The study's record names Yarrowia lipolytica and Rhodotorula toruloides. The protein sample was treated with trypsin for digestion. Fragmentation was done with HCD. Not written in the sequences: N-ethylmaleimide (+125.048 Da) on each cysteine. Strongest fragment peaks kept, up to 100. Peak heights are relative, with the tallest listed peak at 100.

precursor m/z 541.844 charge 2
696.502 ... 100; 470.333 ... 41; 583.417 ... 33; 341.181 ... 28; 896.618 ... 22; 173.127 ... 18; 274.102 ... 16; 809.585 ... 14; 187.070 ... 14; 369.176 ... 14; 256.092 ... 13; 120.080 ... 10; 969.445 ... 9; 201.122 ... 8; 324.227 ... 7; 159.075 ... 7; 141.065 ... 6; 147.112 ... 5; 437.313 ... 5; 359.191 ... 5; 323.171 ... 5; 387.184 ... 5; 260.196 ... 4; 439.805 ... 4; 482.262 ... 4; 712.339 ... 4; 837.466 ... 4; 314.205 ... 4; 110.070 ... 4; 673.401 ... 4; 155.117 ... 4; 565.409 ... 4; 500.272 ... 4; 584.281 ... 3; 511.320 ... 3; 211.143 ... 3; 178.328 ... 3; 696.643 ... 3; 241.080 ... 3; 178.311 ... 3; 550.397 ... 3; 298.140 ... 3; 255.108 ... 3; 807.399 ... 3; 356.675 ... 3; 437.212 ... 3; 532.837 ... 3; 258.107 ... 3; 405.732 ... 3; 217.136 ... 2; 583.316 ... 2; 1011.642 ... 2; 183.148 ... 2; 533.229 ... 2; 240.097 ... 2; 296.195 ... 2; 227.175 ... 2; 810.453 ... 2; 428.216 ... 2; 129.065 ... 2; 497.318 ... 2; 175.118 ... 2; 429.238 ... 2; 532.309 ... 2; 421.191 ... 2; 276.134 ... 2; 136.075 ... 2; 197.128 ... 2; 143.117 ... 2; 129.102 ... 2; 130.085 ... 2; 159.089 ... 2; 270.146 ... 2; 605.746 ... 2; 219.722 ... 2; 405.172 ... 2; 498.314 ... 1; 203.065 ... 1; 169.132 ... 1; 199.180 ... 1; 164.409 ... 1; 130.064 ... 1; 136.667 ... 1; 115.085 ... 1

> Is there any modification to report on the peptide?
The answer is no.

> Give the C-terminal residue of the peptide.
Lysine, K.

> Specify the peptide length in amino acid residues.
10 residues long.

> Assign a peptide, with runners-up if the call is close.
{"ADSILLPLIK": "99%"}

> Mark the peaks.
y6 696.502 | y4 470.333 | y5 583.417 | y8 896.618 | internal-SI-CO 173.127 | b3 274.102 | y7 809.585 | b2 187.070 | b4-H2O 369.176 | b3-H2O 256.092 | internal-SI 201.122 | internal-LLP 324.227 | a2 159.075 | y1 147.112 | internal-ILLP 437.313 | a4 359.191 | b4 387.184 | y2 260.196 | y8-H2O 2+ 439.805 | b5-H2O 482.262 | internal-SIL 314.205 | b5 500.272 | internal-LP 211.143 | prec-H2O 2+ 532.837 | y9 1011.642 | internal-LP-CO 183.148 | internal-SIL-H2O 296.195 | internal-IL 227.175 | y9-H2O 2+ 497.318 | y1-H2O 129.102 | y1-NH3 130.085 | internal-DS 203.065 | internal-IL-CO 199.180

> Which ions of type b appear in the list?
b2, b3, b4 and b5.

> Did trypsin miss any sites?
No missed cleavages.

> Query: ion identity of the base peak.
The ion at m/z 696.502 is y6, corresponding to the last 6 residues (LLPLIK), charge 1+.